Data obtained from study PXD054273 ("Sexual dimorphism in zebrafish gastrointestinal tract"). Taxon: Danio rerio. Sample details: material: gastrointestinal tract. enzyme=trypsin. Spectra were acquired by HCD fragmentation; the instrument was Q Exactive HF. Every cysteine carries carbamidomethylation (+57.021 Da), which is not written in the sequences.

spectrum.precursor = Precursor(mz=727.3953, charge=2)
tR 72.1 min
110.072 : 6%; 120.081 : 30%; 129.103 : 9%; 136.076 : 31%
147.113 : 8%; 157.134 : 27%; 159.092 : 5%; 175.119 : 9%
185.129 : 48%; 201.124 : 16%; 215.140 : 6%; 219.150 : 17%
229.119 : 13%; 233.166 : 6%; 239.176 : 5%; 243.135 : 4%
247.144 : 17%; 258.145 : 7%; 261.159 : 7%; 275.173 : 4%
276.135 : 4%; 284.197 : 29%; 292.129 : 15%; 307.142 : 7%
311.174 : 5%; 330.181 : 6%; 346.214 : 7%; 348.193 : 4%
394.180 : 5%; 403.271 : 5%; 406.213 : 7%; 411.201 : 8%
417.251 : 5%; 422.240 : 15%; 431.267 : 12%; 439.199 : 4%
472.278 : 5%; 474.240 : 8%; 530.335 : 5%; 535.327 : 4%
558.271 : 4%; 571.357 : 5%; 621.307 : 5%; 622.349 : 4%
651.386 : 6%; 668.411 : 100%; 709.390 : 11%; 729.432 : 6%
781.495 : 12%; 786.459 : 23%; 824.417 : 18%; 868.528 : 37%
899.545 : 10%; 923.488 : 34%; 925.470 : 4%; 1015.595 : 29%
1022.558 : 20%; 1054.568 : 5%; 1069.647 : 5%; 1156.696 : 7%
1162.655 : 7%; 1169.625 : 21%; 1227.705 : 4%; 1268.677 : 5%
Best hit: AGYFFSIPPSIVR, probability 0.99
Elemental formula: C71H104N16O17 | Calculated mass: 1452.7765 Da | Mass error: -0.3 ppm | Matched intensity: 37% | Cleavages seen: 7 of 12 | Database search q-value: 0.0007 | From protein: TatD DNase domain containing 3-like isoform X1 (LOC571912, A0A8M2B4Y9) | Neutral mass: 1452.776 Da
Peak annotations:
- 120.081: Imm-F
- 136.076: Imm-Y
- 175.119: y1
- 292.129: b3
- 330.181: int(FSI-H2O)
- 348.193: int(FSI)
- 411.201: a4
- 439.199: b4
- 571.357: y5
- 651.386: y6-NH3
- 668.411: y6
- 781.495: y7
- 868.528: y8
- 1015.595: y9
- 1162.655: y10
Another precursor seems to contribute: AIVFVVDSSIFQK [z=2] - y1 147.113, b2 185.129, y2 275.173, b3 284.197, y3 422.240, b4 431.267, b5 530.335, y4 535.327, y6 709.390, y7 824.417, y8 923.488, y9 1022.558, y10 1169.625